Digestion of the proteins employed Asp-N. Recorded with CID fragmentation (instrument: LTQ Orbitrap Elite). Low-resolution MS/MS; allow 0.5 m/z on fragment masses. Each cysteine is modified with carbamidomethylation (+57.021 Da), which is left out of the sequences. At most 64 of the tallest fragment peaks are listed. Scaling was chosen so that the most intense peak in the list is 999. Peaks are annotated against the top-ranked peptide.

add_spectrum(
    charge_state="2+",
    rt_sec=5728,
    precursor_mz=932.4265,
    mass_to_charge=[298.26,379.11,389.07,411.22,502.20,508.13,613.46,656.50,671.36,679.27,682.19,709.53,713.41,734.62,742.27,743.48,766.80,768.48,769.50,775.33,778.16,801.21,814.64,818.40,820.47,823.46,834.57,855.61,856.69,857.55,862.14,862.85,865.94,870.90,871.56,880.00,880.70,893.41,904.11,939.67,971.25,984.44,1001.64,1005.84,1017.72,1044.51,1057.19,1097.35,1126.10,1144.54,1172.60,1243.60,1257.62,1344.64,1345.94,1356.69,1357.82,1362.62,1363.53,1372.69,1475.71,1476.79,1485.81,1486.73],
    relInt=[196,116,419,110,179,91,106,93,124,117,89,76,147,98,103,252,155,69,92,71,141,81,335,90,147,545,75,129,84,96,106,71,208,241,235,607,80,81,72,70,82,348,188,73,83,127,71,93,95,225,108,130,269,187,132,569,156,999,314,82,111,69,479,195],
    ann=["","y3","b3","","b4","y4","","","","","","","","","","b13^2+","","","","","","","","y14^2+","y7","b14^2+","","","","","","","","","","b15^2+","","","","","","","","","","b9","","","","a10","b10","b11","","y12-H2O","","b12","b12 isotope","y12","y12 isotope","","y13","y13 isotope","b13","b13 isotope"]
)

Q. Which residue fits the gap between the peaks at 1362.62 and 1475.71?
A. Delta = 113.09; match: leucine or isoleucine (L/I) (residue mass 113.08).

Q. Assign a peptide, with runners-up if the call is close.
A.
#1 DLCLPDNSEKALECLS	99%

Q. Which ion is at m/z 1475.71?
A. m/z 1475.71 is assigned as y13, that is, the last 13 residues (LPDNSEKALECLS), charge 1+.

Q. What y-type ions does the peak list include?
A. y3, y4, y7, y12, y13 and y14.

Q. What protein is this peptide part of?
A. Squalene synthase (erg9, P36596), residues 249 to 264.